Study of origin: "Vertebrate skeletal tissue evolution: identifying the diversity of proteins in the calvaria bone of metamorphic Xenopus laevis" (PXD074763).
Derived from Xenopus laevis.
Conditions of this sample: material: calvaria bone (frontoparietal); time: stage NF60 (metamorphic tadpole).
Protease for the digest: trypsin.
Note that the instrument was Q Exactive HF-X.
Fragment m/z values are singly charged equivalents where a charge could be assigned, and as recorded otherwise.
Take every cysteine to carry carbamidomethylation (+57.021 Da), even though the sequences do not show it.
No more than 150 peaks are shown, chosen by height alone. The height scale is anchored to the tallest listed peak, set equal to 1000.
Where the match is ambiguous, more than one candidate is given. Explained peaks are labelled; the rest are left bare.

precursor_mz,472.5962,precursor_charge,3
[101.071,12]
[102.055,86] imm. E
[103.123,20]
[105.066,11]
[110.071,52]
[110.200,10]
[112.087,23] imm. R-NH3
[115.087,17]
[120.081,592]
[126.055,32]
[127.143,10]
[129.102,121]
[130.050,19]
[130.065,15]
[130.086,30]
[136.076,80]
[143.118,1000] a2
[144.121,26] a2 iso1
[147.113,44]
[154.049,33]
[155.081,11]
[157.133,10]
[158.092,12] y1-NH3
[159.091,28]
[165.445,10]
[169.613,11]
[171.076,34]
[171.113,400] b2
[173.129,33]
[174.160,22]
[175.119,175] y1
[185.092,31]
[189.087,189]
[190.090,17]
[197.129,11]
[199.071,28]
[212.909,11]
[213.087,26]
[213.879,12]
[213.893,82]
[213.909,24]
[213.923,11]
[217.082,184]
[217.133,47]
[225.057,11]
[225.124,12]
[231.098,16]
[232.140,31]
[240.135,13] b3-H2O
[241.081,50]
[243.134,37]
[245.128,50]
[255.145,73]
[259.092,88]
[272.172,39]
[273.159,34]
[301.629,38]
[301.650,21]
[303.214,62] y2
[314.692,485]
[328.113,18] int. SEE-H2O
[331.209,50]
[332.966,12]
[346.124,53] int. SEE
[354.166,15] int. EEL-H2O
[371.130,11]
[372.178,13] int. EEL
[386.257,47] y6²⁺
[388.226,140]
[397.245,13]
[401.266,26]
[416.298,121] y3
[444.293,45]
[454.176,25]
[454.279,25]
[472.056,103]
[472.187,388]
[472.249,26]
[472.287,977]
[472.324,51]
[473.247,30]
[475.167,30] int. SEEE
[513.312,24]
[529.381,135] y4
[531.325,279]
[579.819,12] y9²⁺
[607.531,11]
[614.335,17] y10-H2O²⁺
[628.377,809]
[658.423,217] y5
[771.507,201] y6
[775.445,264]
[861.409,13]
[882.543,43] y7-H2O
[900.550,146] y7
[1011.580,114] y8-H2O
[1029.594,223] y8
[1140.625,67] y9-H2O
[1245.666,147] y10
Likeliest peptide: GLSEEELEILKR [confident, 99%]
PTMs: none
Chemical formula: C61H106N16O22
Error: +0.0 ppm
Intensity explained: 35%
Bonds covered: 10 of 11
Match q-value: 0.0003